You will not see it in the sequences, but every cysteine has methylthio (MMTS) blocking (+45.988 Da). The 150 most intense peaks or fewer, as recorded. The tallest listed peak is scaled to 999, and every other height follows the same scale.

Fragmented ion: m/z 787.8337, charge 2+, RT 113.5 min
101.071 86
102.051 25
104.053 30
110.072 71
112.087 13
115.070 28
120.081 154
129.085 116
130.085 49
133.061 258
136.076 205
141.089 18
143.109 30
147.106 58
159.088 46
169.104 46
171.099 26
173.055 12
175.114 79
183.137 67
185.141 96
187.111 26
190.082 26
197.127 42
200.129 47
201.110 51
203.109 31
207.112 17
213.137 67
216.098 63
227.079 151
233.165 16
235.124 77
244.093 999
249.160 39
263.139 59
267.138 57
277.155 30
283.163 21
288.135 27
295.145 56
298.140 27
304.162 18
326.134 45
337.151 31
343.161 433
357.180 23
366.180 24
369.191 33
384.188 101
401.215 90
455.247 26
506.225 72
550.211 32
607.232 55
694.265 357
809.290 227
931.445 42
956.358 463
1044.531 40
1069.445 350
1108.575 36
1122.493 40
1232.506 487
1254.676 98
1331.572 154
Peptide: DQVYLFDSGCPRE
How sure: firm, 99%
Runners-up: n/a
PTMs: only the fixed ones
Chemical formula: C67H99N17O23S2
Theoretical neutral mass: 1573.6541 Da
Matched intensity: 67%
From protein: Endonuclease domain containing 1 (K123, A0A8V0XPK6)
Organism: Gallus gallus
Measured neutral mass: 1573.653 Da
Stretches of unproven order: D1-Q2, R12-E13
Interpreted peaks:
b2: 244.093
y10: 1232.506
y8: 956.358
b3: 343.161
y6: 694.265
y9: 1069.445
y7: 809.290
Y immonium: 136.076
F immonium: 120.081
y11: 1331.572
y3-17: 384.188
y3: 401.215
Q immonium: 101.071
b4: 506.225
a2: 216.098
int. VY: 263.139
y5: 607.232
b3-17: 326.134
int. YL-28: 249.160
y4: 550.211
int. YL: 277.155
y2: 304.162
R-17 immonium: 112.087

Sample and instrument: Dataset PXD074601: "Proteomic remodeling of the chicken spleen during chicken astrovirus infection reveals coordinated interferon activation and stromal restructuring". Taxonomy: Gallus gallus. Experimental condition: strain: specific-pathogen-free White Leghorn; material: spleen; time: 4 days post-infection. Digestion: trypsin. The instrument in this experiment was Q Exactive.